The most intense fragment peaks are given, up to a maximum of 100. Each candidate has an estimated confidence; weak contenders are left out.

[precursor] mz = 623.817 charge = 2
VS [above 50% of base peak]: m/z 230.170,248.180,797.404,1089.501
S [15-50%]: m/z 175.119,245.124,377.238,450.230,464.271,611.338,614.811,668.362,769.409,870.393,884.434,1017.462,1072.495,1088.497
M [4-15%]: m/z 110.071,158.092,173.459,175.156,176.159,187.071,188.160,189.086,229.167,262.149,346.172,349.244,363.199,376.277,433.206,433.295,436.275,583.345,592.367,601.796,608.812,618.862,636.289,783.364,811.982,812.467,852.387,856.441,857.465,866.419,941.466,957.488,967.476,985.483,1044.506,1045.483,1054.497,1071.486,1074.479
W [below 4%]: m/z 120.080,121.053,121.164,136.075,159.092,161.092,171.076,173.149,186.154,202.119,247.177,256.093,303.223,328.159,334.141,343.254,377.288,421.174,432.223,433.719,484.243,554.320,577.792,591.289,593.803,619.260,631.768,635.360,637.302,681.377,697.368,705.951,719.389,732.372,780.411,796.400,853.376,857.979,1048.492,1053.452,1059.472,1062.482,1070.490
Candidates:
- (+229.16)-FSFGESTSR | 0.99
PTMs: a TMT 6/10/11-plex tag on the N-terminus | Chemical formula: C52[13C]4H84N13[15N]O18 | Share of listed intensity explained: 54% | Bond coverage: 8 of 8
Peak annotations: 175.119 (y1 +R) | 262.149 (y2 +S) | 363.199 (y3 +T) | 450.230 (y4 +S) | 636.289 (y6 +GE) | 783.364 (y7 +F) | 870.393 (y8 +S) | 377.238 (b1 +(+229.16)-F) | 464.271 (b2 +S) | 611.338 (b3 +F) | 668.362 (b4 +G) | 797.404 (b5 +E) | 884.434 (b6 +S) | 985.483 (b7 +T) | 158.092 (y1-NH3) | 245.124 (y2-NH3) | 346.172 (y3-NH3) | 432.223 (y4-H2O) | 433.206 (y4-NH3) | 852.387 (y8-H2O) | 853.376 (y8-NH3) | 866.419 (b6-H2O) | 967.476 (b7-H2O) | 1054.497 (b8-H2O) | 349.244 (a1) | 436.275 (a2) | 583.345 (a3) | 769.409 (a5) | 856.441 (a6) | 957.488 (a7) | 614.811 (precursor-H2O++) | 161.092 (int. ST-CO) | 171.076 (int. ST-H2O) | 187.071 (int. GE) | 189.086 (int. ST) | 334.141 (int. FGE) | 421.174 (int. SFGE) | 120.080 (imm(F)) | 230.170 (intact tag)

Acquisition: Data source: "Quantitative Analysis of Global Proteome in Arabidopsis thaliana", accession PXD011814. The sample under study is from Arabidopsis thaliana. Experimental condition: material: seedling. Digest: trypsin. The measurements used Q Exactive as the mass spectrometer and HCD for fragmentation.